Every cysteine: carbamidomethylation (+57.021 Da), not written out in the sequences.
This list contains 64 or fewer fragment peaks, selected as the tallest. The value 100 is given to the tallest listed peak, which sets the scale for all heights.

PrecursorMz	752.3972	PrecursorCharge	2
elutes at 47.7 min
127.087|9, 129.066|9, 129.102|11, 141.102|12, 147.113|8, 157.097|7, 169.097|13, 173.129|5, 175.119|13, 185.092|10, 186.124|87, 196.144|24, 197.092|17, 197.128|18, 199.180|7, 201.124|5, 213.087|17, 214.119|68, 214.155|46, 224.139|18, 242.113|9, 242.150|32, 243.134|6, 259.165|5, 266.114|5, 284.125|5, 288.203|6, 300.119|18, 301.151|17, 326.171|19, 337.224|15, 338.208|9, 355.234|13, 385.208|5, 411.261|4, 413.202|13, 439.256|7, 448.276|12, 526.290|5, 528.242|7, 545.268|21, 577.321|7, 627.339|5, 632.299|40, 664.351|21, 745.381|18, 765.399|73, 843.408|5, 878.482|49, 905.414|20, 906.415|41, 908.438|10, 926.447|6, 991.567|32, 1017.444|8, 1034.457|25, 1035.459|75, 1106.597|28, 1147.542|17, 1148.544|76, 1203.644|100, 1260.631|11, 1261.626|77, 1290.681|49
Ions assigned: y1-H2O+ (129.10), y1+ (147.11), internal SP-CO (157.10), internal SP (185.09), a2+ (186.12), b2-NH3+ (197.09), internal PD (213.09), b2+ (214.12), b3-NH3+ (284.13), internal SPD (300.12), b3+ (301.15), internal PDL (326.17), internal SPDL (413.20), internal PDLL (439.26), y4+ (448.28), y5+ (577.32), internal PDLLTS (627.34), y6+ (664.35), y7+ (765.40), y8+ (878.48), y9+ (991.57), y10+ (1106.60), y11+ (1203.64), y12+ (1290.68)
Best candidate: NVSPDLLTSESTIK 0.99
Elemental formula: C64H110N16O25
Bond coverage: 10 of 13
Organism: Schistosoma mansoni
Neutral mass: 1502.780 Da

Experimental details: The sample was obtained from Schistosoma mansoni. Recorded for this sample: material: esophageal fragment; time: adult, 45 days after mouse infection. The digestion used trypsin.